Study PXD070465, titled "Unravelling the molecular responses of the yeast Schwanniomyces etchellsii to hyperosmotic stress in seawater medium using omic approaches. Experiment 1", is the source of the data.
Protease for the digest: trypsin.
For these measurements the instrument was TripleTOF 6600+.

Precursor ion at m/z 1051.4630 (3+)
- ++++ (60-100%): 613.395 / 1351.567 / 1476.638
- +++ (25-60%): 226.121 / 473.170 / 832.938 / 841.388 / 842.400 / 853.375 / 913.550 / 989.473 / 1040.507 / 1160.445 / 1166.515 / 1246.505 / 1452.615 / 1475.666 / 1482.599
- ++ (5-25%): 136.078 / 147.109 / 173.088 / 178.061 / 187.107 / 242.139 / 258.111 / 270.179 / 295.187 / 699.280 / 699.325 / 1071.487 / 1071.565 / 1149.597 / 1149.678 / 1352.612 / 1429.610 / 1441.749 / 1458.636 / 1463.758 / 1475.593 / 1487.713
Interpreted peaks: y7 (841.388); y11 (1351.567); y12 +T (1452.615); b9 (853.375); b14 (1475.666); b14-NH3 (1458.636); imm. Y (136.078)
Candidate peptides:
  NALGDNNPGYC(cam)SVIPQTYSEMMEYVSGR (0.60)
Observed mass: 3151.367 Da